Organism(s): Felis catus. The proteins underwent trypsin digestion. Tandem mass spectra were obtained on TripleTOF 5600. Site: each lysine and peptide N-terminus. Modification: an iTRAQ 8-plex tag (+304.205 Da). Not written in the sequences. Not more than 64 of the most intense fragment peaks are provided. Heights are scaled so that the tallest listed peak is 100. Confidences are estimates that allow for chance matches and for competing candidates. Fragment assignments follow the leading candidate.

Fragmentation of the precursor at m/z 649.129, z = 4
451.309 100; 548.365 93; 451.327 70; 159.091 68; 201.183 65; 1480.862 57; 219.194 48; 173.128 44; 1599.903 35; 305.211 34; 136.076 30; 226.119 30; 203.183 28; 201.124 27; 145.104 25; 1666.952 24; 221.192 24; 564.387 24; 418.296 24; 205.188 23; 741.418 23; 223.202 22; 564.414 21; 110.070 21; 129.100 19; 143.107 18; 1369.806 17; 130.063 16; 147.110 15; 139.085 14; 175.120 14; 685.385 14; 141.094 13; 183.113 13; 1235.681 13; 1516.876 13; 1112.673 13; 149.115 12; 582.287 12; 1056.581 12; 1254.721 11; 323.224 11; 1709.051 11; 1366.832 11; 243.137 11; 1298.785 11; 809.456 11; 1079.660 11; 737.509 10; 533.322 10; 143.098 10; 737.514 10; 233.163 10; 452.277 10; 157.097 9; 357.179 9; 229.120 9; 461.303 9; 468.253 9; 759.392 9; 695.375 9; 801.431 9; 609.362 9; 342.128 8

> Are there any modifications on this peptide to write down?
No, none to report.

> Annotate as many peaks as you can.
451.327 [y1], 548.365 [y2], 741.418 [y11^2+], 452.277 [b1], 1112.673 [b4], 1369.806 [b7], 1516.876 [b8], 809.456 [b9^2+], 1599.903 [b9-H2O], 305.211 [intact tag]

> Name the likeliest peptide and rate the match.
1. FKEVGEAFTILSDPK (99%)

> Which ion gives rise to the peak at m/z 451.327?
The peak at m/z 451.327 is the ion y1, which here means the last residue (K), charge 1+.